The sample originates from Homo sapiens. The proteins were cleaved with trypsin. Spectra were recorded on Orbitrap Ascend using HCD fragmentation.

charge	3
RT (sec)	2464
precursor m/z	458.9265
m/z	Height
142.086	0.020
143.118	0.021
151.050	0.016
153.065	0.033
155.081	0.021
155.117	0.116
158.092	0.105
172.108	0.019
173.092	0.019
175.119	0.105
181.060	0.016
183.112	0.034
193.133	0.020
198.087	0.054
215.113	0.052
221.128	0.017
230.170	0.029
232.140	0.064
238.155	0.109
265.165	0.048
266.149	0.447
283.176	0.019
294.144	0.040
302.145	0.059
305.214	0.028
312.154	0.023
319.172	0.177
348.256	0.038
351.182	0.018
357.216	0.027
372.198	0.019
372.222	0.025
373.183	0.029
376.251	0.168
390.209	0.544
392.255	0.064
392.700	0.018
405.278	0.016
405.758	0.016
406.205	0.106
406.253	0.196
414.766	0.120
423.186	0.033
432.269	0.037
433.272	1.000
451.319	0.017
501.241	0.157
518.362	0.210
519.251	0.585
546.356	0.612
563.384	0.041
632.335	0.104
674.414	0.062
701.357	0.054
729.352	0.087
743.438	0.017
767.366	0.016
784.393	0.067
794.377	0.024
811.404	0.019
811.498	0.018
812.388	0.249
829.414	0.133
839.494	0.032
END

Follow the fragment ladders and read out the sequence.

Since the precursor at m/z 458.9265 has charge 3+, its neutral mass is 1373.758 Da.

y series | from C-terminus | start H2O + H+ (19.018):
y1 175.119: +156.101 = R
y2 232.140: +57.021 = G
y3 319.172: +87.032 = S
y4 390.209: +71.037 = A
y5 519.251: +129.042 = E
y6 632.335: +113.084 = L/I
y7 701.357: +69.022 = S(-18.01)
y8 829.414: +128.057 = Q
Step from the final y ion to the whole peptide (MH+): 545.35 = a gap (could be L/I + Q, after taking off the terminal +304.21, in either order)

Take a proton (1.007) as the start and read the b series from the N-terminus:
b1 376.251: +375.244 = A with the terminal +304.21
b2 433.272: +57.021 = G
b3 546.356: +113.084 = L/I
b4 674.414: +128.058 = Q
b5 743.438: +69.024 = S(-18.01)

Peptide matched to the spectrum: (tmtpro)-AGLQS(-h2o)LEASGR, computed mass 1373.759 Da. Note that the steps do not separate L from I.

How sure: 90%
Fragment matches: 175.119 -> y1 +R, 232.140 -> y2 +G, 319.172 -> y3 +S, 390.209 -> y4 +A, 519.251 -> y5 +E, 632.335 -> y6 +L, 701.357 -> y7 +S(-h2o), 351.182 -> y7++, 829.414 -> y8 +Q, 376.251 -> b1 +(tmtpro)-A, 433.272 -> b2 +G, 546.356 -> b3 +L, 674.414 -> b4 +Q, 743.438 -> b5 +S(-h2o), 158.092 -> y1-NH3, 215.113 -> y2-NH3, 302.145 -> y3-NH3, 372.198 -> y4-H2O, 373.183 -> y4-NH3, 501.241 -> y5-H2O, 811.404 -> y8-H2O, 812.388 -> y8-NH3, 406.205 -> y8-H2O++, 839.494 -> b6-NH3, 348.256 -> a1, 405.278 -> a2, 518.362 -> a3, 155.117 -> S(-h2o)L-CO internal, 183.112 -> S(-h2o)L internal, 198.087 -> QS(-h2o) internal, 294.144 -> S(-h2o)LE-H2O internal, 312.154 -> S(-h2o)LE internal, 305.214 -> tag ion